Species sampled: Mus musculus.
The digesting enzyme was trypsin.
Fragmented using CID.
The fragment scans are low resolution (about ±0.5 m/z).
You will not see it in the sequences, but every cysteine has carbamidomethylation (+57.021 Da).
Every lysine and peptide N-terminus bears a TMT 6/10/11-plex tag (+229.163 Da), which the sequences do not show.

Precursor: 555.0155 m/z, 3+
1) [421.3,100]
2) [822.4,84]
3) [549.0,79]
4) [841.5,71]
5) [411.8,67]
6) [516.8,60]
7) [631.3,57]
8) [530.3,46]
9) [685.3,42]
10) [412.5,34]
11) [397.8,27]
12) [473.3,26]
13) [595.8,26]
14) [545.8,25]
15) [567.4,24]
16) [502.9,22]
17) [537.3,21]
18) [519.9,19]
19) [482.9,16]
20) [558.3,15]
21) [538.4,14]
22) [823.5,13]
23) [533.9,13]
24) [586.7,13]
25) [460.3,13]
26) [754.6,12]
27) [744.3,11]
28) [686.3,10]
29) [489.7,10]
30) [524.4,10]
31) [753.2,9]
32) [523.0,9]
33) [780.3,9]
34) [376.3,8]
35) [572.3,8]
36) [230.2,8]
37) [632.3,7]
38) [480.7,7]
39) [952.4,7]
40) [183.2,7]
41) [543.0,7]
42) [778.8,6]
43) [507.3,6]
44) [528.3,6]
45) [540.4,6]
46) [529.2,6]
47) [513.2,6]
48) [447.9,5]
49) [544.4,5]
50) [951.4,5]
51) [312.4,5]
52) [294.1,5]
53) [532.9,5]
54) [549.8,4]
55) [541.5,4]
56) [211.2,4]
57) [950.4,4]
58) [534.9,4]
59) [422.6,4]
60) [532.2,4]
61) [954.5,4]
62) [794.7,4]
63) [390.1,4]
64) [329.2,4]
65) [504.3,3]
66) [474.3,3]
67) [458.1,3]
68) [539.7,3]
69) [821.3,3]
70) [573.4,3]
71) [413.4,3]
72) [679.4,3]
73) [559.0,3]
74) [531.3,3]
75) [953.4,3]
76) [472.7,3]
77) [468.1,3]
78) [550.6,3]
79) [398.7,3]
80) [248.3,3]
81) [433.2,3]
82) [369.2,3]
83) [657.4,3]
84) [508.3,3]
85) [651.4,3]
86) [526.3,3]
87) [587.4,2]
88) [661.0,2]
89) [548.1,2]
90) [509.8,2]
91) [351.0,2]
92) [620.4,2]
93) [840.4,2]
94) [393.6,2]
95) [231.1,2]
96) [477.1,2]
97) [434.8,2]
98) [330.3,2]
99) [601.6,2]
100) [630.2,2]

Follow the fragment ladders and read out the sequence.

At charge 3+, a precursor m/z of 555.0155 gives a neutral mass of 1662.025 Da.

We read the y series from the C-terminus, starting from water plus a proton (19.018):
y1 376.3: +357.3 = K(+229.16)
y2 473.3: +97.0 = P
y3 530.3: +57.0 = G
y4 631.3: +101.0 = T
y5 744.3: +113.0 = L/I
y6 841.5: +97.2 = P
Gap from the last y ion to MH+: 821.5 = unidentified residues

b series | from N-terminus | start H+ (1.007):
b 572.3: +571.3 = maybe R + W, after taking off the terminal +229.16; order not shown
b 685.3: +113.0 = L/I
b 822.4: +137.1 = H

What the steps support is <571.3>LHPLTGPK; they leave the rest open. Each L may be isoleucine.

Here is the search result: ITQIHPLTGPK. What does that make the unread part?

571.3 = [+229.1629]-ITQ (calculated 571.353)
Whole peptide: calculated 1662.023 Da, measured 1662.025.

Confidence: high, 99%
Fragment matches: [(376.3, "y1"), (473.3, "y2"), (530.3, "y3"), (631.3, "y4"), (744.3, "y5"), (841.5, "y6"), (421.3, "y6++"), (489.7, "y7++"), (572.3, "b3"), (685.3, "b4"), (822.4, "b5"), (411.8, "b5++"), (460.3, "b6++"), (516.8, "b7++"), (567.4, "b8++"), (595.8, "b9++"), (537.3, "y8-H2O++"), (558.3, "b8-H2O++"), (586.7, "b9-H2O++"), (549.0, "precursor-H2O+++"), (474.3, "y2 M+1"), (531.3, "y3 M+1"), (573.4, "b3 M+1"), (632.3, "y4 M+1"), (686.3, "b4 M+1"), (823.5, "b5 M+1")]